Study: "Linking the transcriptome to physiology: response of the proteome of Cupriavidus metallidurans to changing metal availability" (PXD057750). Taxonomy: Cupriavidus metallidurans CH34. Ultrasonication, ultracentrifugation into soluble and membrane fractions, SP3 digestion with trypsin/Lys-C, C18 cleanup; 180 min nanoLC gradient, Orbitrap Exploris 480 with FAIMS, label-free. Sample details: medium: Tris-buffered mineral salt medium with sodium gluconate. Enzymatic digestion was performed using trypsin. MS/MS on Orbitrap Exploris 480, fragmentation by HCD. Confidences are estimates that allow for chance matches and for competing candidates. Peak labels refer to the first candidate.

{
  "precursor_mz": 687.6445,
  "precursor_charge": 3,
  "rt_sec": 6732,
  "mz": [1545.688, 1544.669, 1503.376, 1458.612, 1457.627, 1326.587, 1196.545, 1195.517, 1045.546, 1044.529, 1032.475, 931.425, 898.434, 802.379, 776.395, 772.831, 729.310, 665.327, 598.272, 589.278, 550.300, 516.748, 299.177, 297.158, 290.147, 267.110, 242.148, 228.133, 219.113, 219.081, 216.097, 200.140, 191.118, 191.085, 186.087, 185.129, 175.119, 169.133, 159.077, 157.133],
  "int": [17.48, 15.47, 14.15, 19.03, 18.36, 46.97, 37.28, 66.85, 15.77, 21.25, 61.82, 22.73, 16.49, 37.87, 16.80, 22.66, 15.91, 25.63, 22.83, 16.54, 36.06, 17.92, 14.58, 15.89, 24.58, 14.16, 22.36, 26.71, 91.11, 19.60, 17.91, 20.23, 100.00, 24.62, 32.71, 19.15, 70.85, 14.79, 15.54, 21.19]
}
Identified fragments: 175.119 (y1 +R), 550.300 (y4 +FLD), 665.327 (y5 +D), 802.379 (y6 +H), 931.425 (y7 +E), 1032.475 (y8 +T), 516.748 (y8++), 1195.517 (y9 +Y), 598.272 (y9++), 1326.587 (y10 +M), 1457.627 (y11 +M), 729.310 (y11++), 1544.669 (y12 +S), 772.831 (y12++), 219.113 (b2 +FA), 290.147 (b3 +A), 589.278 (y9-H2O++), 191.118 (a2), 186.087 (internal-AN), 191.085 (internal-SM-CO), 200.140 (internal-NL-CO), 219.081 (internal-SM), 228.133 (internal-NL), 267.110 (internal-EH)
Leading candidate: FAANLSMMYTEHDFLDR [99%]
Matched intensity: 74%; Bonds covered: 12 of 16; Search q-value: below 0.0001; From protein: Hydroxypyruvate isomerase (hyi1, Q1LMA8); Precursor neutral mass: 2059.912 Da; Order taken from the database: F1-A2, N4-L5, F14-D16